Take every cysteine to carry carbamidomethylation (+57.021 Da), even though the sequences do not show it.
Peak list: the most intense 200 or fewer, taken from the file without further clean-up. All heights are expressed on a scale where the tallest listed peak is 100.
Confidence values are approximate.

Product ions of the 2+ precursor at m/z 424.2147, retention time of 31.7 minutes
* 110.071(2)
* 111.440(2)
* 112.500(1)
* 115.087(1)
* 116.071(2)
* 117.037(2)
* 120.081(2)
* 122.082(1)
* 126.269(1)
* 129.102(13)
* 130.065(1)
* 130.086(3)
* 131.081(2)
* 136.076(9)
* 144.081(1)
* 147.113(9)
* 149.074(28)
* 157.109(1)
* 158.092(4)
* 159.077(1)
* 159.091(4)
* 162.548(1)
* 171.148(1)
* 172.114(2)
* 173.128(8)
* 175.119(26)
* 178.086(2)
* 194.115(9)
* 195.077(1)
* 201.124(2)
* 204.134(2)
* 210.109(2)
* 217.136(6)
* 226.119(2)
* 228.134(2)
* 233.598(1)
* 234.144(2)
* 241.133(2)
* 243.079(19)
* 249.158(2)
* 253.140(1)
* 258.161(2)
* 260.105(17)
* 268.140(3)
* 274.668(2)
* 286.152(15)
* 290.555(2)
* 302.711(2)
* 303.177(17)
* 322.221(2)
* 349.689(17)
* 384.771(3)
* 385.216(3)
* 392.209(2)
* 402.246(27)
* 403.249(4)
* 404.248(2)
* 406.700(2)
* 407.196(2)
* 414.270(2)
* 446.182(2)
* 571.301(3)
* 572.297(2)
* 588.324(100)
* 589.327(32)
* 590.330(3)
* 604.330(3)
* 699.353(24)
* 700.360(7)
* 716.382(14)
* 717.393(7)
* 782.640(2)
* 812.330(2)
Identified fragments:
175.119 y1
303.177 y2
402.246 y3
588.324 y4
716.382 y5
260.105 b2
446.182 b3
157.109 y1-H2O
158.092 y1-NH3
286.152 y2-NH3
385.216 y3-NH3
571.301 y4-NH3
699.353 y5-NH3
243.079 b2-NH3
228.134 internal-VQ
159.091 immonium W
403.249 y3 M+1
404.248 y3 M+2
589.327 y4 M+1
590.330 y4 M+2
700.360 y5-NH3 M+1
Interpretation: MQWVQR - secure, 99%
Mods: none; Elemental formula: C37H58N12O9S; Bonds covered: 5 of 5; Protein match: Probable thioesterase PNKD (PNKD, Q8N490); Organism: Homo sapiens

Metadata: Derived from Homo sapiens. For digestion, trypsin was used. These are HCD spectra.